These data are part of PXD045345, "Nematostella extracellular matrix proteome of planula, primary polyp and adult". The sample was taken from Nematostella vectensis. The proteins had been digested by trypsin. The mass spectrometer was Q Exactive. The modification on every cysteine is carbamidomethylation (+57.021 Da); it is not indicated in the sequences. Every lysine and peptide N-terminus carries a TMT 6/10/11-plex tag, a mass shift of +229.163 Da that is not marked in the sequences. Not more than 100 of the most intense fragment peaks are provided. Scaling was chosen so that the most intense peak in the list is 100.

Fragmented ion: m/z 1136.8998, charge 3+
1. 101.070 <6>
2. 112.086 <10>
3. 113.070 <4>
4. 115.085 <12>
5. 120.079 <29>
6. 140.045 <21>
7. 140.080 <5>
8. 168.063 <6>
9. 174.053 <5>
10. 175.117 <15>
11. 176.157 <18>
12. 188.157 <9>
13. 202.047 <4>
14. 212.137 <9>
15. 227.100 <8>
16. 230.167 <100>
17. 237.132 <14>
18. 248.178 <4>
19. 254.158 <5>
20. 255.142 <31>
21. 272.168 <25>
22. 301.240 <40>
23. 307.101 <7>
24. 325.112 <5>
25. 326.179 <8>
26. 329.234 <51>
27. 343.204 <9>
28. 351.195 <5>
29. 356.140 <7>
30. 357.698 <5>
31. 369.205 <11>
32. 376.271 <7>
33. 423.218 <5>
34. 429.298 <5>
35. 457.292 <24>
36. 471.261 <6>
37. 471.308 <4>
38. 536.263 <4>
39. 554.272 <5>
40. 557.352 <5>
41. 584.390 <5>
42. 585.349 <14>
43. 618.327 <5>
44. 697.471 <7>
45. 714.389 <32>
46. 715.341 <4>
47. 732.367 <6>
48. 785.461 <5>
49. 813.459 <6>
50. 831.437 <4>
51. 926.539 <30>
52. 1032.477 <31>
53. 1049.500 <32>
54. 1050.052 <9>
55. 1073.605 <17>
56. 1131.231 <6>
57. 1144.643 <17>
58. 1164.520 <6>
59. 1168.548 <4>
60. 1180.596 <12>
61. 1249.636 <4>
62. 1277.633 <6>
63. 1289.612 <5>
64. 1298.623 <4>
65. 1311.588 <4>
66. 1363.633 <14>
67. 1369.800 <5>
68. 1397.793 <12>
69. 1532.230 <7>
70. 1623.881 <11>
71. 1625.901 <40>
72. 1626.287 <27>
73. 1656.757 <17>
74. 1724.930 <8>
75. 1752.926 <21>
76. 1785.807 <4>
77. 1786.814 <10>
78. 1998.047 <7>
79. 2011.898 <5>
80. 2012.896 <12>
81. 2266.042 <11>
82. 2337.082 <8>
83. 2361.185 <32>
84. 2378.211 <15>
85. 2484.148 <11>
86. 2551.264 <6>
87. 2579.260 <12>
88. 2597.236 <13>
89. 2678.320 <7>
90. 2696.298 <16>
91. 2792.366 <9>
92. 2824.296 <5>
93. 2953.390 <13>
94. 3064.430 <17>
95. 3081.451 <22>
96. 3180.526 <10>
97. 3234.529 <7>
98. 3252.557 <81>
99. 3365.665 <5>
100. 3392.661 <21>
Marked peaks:
175.117	y1
272.168	y2
343.204	y3
471.261	y4
618.327	y5
732.367	y6
831.437	y7
1049.500	y8
1164.520	y9
1311.588	y10
1656.757	y13
1785.807	y14
2011.898	y16
1168.548	y19(2+)
1298.623	y21(2+)
329.234	b1
457.292	b2
585.349	b3
714.389	b4
813.459	b5
926.539	b6
1073.605	b7
1144.643	b8
1397.793	b10
1623.881	b12
1752.926	b13
1180.596	b18(2+)
254.158	y2-H2O
255.142	y2-NH3
326.179	y3-NH3
715.341	y6-NH3
1032.477	y8-NH3
1289.612	y21-H2O(2+)
301.240	a1
429.298	a2
557.352	a3
785.461	a5
1369.800	a10
1724.930	a13
1131.231	p-NH3(3+)
227.100	internal PE
356.140	internal PEE
101.070	Q immonium
112.086	R-NH3 immonium
120.079	F immonium
230.167	whole tag
Sequences that fit:
1. VQQEVIFAPRPEEPFTFDW[Dioxidation]VNFQAPR [90%]
Chemical formula: C156[13C]4H231N38[15N]O44; Matched intensity: 53%; Bond coverage: 21 of 25; Residues whose order the peaks leave open: P9-R10, P11-E12, P14-T16